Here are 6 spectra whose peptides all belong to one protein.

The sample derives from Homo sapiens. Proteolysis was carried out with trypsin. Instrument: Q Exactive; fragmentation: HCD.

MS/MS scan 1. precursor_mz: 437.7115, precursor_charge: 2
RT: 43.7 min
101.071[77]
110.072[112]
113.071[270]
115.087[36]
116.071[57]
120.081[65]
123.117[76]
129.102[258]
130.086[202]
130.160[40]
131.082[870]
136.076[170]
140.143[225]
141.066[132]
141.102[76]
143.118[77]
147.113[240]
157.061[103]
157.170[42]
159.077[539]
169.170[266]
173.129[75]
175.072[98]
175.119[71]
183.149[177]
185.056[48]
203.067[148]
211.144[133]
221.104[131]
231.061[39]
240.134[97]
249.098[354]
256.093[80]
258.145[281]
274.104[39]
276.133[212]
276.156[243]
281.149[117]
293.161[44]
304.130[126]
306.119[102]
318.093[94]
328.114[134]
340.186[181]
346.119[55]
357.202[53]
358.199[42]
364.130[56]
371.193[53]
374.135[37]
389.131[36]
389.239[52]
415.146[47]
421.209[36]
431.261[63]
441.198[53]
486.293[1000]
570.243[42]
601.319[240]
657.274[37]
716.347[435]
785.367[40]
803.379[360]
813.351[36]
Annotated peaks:
y1	147.11
y2	276.16
y3	389.24
y4	486.29
y5	601.32
y6	716.35
y7	803.38
b2	159.08
b3	274.10
b4	389.13
y1-H2O	129.10
y1-NH3	130.09
y2-H2O	258.15
y7-H2O	785.37
b2-H2O	141.07
b3-H2O	256.09
a2	131.08
SD-CO internal	175.07
PI-CO internal	183.15
SD-H2O internal	185.06
SD internal	203.07
PI internal	211.14
DD internal	231.06
SDD internal	318.09
DDP internal	328.11
PIE internal	340.19
SDDP internal	415.15
DDPI internal	441.20
Candidates:
#1 ASDDPIEK	confident

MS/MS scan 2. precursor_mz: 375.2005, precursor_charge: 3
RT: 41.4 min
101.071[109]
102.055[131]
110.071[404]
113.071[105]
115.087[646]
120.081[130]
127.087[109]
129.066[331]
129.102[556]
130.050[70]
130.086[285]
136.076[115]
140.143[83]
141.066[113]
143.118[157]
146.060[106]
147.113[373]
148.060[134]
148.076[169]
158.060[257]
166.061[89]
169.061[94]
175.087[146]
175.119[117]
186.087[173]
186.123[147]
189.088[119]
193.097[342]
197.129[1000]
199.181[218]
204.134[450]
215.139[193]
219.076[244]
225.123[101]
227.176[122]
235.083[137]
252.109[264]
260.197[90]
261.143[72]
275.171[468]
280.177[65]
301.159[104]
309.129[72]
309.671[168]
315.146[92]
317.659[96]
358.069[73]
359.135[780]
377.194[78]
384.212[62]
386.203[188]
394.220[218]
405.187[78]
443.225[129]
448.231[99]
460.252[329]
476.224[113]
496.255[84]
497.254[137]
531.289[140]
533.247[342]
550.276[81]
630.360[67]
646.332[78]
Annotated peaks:
y1	147.11
y2	204.13
y3	275.17
y5	460.25
y7	630.36
y8^2	384.21
y1-H2O	129.10
y1-NH3	130.09
y2-H2O	186.12
y4-NH3	386.20
y5-NH3	443.23
b2-H2O	225.12
b4-H2O	476.22
b5-H2O	533.25
b6-H2O	646.33
a1	102.06
a2	215.14
NHG internal	309.13
Q immonium	101.07
H immonium	110.07
Candidates:
#1 EINHGIGQAGK	confident

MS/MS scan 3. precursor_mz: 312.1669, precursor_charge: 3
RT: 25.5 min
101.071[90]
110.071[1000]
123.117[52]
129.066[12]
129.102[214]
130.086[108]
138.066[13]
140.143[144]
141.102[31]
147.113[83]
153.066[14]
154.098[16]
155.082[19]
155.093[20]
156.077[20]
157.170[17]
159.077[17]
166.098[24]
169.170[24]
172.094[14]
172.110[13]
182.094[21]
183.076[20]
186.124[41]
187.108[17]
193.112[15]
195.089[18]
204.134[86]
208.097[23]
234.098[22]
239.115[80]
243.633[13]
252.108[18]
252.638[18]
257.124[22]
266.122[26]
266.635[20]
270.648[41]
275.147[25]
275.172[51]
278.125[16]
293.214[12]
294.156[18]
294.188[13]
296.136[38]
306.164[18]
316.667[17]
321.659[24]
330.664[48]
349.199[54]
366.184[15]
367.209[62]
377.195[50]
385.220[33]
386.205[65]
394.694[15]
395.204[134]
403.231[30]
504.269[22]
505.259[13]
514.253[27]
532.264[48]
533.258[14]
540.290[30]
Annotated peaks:
y1	147.11
y2	204.13
y3	275.17
y4	403.23
y5	540.29
y5^2	270.65
b2	239.12
b3	296.14
b4	395.20
b5	532.26
b5^2	266.64
b6^2	330.66
b7^2	366.18
b8^2	394.69
y1-H2O	129.10
y1-NH3	130.09
y2-H2O	186.12
y2-NH3	187.11
y4-H2O	385.22
y4-NH3	386.21
b3-H2O	278.13
b4-H2O	377.20
b5-H2O	514.25
b6-H2O^2	321.66
a4	367.21
a5	504.27
prec-H2O^3	306.16
AG internal	129.07
TG internal	159.08
QAG internal	257.12
GVH internal	294.16
Q immonium	101.07
H immonium	110.07
Candidates:
#1 HTGVHQAGK	confident

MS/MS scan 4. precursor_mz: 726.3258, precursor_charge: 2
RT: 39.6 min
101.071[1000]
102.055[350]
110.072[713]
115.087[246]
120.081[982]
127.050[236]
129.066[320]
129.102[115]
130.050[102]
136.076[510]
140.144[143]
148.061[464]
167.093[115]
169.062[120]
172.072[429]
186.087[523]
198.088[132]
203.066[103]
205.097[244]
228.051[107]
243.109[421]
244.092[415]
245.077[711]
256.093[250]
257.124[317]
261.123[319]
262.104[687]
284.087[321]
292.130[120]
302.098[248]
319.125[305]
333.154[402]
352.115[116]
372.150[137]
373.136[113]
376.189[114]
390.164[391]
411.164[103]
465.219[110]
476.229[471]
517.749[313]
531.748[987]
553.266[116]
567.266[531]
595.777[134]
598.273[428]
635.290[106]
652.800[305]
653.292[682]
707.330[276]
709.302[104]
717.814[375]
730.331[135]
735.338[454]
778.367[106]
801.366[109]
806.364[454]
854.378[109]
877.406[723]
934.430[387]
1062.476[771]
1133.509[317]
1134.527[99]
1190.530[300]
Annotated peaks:
y1	148.06
y2	262.10
y3	319.13
y4	390.16
y9	854.38
b2	205.10
b3	333.15
b6	598.27
b7	735.34
b8	806.36
b9	877.41
b10	934.43
b11	1062.48
b11^2	531.75
b12	1133.51
b12^2	567.27
b13	1190.53
b13^2	595.78
b14^2	652.80
y1-H2O	130.05
y2-H2O	244.09
y2-NH3	245.08
y3-NH3	302.10
y4-H2O	372.15
y4-NH3	373.14
prec-NH3^2	717.81
GA internal	129.07
GN internal	172.07
GQ internal	186.09
GQG internal	243.11
QGA internal	257.12
Q immonium	101.07
E immonium	102.06
H immonium	110.07
F immonium	120.08
Candidates:
#1 FGQGAHHAAGQAGNE	fairly confident

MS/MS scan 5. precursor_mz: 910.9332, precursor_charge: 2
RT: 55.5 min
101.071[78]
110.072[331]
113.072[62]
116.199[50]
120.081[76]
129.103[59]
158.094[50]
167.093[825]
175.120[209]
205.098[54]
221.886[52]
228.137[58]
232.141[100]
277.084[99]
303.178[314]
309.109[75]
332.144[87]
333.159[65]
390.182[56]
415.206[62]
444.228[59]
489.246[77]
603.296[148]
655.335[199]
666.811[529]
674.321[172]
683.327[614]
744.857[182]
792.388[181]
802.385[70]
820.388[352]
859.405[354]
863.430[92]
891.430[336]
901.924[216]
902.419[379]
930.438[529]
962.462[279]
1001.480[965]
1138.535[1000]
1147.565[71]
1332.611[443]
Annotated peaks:
y1	175.12
y2	232.14
y3	303.18
y6	603.30
y7	674.32
y8	802.39
y9	859.41
y10	930.44
y11	1001.48
y12	1138.54
y13	1332.61
y13^2	666.81
y15^2	744.86
b2	205.10
b3	333.16
b4	390.18
b5	489.25
b6	683.33
b7	820.39
b8	891.43
b9	962.46
y1-NH3	158.09
a6	655.34
a7	792.39
a8	863.43
prec-H2O^2	901.92
prec-NH3^2	902.42
Q immonium	101.07
H immonium	110.07
F immonium	120.08
Candidates:
#1 FGQGVH(+57.02)HAAGQAGNEAGR	fairly confident

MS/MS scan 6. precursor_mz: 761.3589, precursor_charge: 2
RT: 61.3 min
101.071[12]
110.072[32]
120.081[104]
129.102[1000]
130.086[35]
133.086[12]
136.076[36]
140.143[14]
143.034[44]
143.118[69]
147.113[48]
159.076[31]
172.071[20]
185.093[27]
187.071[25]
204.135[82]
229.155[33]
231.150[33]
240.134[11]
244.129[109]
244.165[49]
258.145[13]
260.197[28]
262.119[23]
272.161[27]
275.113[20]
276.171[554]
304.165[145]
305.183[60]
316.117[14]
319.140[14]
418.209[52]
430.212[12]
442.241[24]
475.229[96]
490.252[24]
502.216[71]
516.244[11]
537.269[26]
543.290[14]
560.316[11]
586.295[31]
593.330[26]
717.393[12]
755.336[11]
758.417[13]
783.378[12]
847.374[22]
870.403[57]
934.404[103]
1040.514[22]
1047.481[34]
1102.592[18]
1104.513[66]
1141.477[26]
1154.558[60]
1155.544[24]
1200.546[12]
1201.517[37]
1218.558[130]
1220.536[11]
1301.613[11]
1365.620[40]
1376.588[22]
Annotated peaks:
y1	147.11
y2	204.14
y3	305.18
y4	442.24
y6	586.30
y8	847.37
y9	934.40
y10	1047.48
y11	1104.51
y12	1218.56
y13	1365.62
b2	304.17
b3	418.21
b4	475.23
y1-NH3	130.09
y8-CH4SO	783.38
y9-CH4SO	870.40
y11-CH4SO	1040.51
y12-CH4SO	1154.56
y12-H2O	1200.55
y12-NH3	1201.52
a1	129.10
a2	276.17
TG internal	159.08
NG internal	172.07
GLS-H2O internal	240.13
GLS internal	258.15
FN internal	262.12
FNG internal	319.14
H immonium	110.07
F immonium	120.08
Candidates:
#1 (+57.02)-VFNGLSNM(+15.99)GSHTGK	fairly confident

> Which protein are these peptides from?
Suprabasin (SBSN, Q6UWP8).

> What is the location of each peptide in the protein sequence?
ASDDPIEK (24-31), VFNGLSNMGSHTGK (68-81), EINHGIGQAGK (100-110), FGQGVHHAAGQAGNEAGR (170-187), FGQGAHHAAGQAGNE (242-256), HTGVHQAGK (481-489).

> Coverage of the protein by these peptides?
The protein has 590 residues and they cover 75 of them (13%).